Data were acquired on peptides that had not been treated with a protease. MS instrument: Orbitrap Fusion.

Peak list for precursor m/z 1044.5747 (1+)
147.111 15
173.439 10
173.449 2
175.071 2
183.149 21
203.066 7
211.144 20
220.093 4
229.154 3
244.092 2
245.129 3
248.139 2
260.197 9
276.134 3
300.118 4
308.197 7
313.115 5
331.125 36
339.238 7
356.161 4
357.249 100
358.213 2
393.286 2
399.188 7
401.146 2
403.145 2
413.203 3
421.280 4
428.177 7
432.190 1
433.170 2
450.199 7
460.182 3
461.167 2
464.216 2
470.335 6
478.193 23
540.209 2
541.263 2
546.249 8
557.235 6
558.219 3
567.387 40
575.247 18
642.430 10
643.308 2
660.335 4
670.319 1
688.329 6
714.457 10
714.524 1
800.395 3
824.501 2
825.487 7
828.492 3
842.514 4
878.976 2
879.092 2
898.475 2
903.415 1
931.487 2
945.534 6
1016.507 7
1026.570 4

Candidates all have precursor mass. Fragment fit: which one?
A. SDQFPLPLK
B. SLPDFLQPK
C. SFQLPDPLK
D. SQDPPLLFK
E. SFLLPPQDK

(A)
b and y ion matches: 13 for A, 3 for B, 5 for C, 5 for D and 2 for E.

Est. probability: 99%
Annotated peaks:
- 147.111: y1
- 175.071: a2
- 183.149: internal-PL-28
- 203.066: b2
- 211.144: internal-PL
- 244.092: internal-DQ
- 245.129: internal-FP
- 248.139: internal-QF-28
- 260.197: y2
- 276.134: internal-QF
- 308.197: internal-PLP
- 331.125: b3
- 339.238: y3-18
- 357.249: y3
- 358.213: internal-FPL
- 421.280: internal-PLPL
- 450.199: a4
- 460.182: b4-18
- 461.167: b4-17
- 470.335: y4
- 478.193: b4
- 557.235: b5-18
- 558.219: b5-17
- 567.387: y5
- 575.247: b5
- 660.335: a6
- 670.319: b6-18
- 688.329: b6
- 714.457: y6
- 825.487: y7-17
- 842.514: y7
- 898.475: b8
- 1026.570: precursor-18